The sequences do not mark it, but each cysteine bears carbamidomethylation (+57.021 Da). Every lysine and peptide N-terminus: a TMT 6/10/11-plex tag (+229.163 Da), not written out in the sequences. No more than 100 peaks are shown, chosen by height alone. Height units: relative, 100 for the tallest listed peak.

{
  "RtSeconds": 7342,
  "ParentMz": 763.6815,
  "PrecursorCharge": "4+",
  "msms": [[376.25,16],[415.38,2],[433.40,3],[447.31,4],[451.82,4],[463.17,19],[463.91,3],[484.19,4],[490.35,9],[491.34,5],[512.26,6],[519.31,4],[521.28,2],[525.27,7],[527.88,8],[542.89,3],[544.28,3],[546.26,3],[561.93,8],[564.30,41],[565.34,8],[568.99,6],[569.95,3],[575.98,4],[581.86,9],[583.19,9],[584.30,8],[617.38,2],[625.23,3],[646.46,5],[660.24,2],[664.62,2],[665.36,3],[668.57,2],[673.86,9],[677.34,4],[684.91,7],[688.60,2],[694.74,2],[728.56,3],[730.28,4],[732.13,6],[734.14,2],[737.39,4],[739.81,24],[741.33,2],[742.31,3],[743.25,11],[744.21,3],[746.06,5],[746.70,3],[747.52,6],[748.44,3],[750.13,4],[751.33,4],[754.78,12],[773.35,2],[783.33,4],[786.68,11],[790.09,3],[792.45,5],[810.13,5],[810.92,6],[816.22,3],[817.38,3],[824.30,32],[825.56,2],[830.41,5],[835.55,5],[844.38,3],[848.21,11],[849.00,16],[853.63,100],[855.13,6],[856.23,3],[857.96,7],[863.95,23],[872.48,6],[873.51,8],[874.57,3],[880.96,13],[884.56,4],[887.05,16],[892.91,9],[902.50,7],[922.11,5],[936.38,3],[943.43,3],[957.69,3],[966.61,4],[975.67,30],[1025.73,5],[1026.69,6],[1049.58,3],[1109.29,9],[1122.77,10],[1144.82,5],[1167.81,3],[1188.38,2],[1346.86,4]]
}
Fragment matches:
- 376.25: y(1) +K
- 463.17: y(2) +S
- 564.30: y(3) +T
- 677.34: y(4) +L
- 835.55: y(6) +AS
- 1346.86: y(11)
- 673.86: y(11)²⁺
- 880.96: y(13)²⁺ +GK
- 773.35: b(7)
- 902.50: b(8) +E
- 1049.58: b(9) +F
- 853.63: b(13)²⁺
- 975.67: b(15)²⁺ +PM(ox)
- 1109.29: b(18)²⁺ +PGI
- 892.91: b(14)-H2O²⁺
- 581.86: b(10)²⁺ or y(13)-H2O³⁺
- 565.34: y(3) iso1
Interpretation: TGGGASLEFLEGKPM(ox)PGIASLTSK [near certain]
Molecular formula: C127[13C]12H230N29[15N]3O41S
Theoretical neutral mass: 3050.6931 Da
Share of listed intensity explained: 38%
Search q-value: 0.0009
Protein match: Phosphoglycerate kinase (PGK, A0SNX2)
Position in protein: 376-399
Neutral mass: 3050.697 Da
Order taken from the database: T1-L7, L10-E11, G12-K13, P14-M15, P16-I18, A19-S20

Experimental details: Sample species: Paratrimastix pyriformis. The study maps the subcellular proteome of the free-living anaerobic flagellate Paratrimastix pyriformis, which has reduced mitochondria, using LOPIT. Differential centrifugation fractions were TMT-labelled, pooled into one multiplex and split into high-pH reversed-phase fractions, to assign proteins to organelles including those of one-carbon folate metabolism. Conditions of this sample: material: cells; tmt channels: differential centrifugation subcellular fractions (LOPIT). Digestion of the proteins employed trypsin. For these measurements the instrument was Orbitrap Fusion and fragmentation was done by CID. Fragment masses are of low resolution, good to about 0.5 m/z.